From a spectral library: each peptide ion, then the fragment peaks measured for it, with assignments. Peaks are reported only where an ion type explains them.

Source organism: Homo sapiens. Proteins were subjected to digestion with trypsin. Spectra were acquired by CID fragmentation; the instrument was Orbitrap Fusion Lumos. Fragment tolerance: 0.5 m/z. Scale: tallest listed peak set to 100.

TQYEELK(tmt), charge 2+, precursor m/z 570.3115
(230.12 43) <b2>,
(376.25 93) <y1>,
(377.25 8) <y1 isotope>,
(393.14 17) <b3>,
(393.98 3) <b3 isotope>,
(489.33 57) <y2>,
(490.38 9) <y2 isotope>,
(504.18 10) <b4-H2O>,
(522.17 25) <b4>,
(523.18 5) <b4 isotope>,
(561.15 33) <parent-H2O++>,
(618.36 40) <y3>,
(619.43 4) <y3 isotope>,
(633.22 9) <b5-H2O>,
(651.19 21) <b5>,
(652.18 4) <b5 isotope>,
(746.30 18) <b6-H2O>,
(747.38 41) <y4>,
(748.25 11) <y4 isotope>,
(764.29 34) <b6>,
(765.33 6) <b6 isotope>,
(910.46 100) <y5>,
(911.43 28) <y5 isotope>
Chance of being right: 99%

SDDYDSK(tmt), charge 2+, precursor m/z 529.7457
(203.06 13) <b2>,
(317.99 46) <b3>,
(376.27 58) <y1>,
(377.23 5) <y1 isotope>,
(428.83 10) <y5++>,
(453.08 27) <a4>,
(463.16 80) <y2>,
(481.10 31) <b4>,
(520.81 91) <parent-H2O++>,
(560.30 7) <y3-H2O>,
(578.28 100) <y3>,
(579.20 19) <y3 isotope>,
(596.08 36) <b5>,
(597.27 9) <b5 isotope>,
(683.18 26) <b6>,
(684.10 5) <b6 isotope>,
(741.36 30) <y4>,
(742.26 8) <y4 isotope>,
(856.35 5) <y5>
Chance of being right: 95%

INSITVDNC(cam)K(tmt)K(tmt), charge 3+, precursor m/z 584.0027
(228.10 9) <b2>,
(297.12 7) <b3-H2O>,
(315.11 4) <b3>,
(376.22 6) <y1>,
(428.18 3) <b4>,
(502.45 23) <y9-H2O+++>,
(504.45 11) <y4++>,
(508.37 8) <y9+++>,
(561.76 36) <y5++>,
(578.08 37) <parent-H2O+++>,
(611.50 27) <y6++>,
(661.96 100) <y7++>,
(718.42 25) <y8++>,
(762.08 72) <y9++>,
(819.08 6) <y10++>
Chance of being right: 99%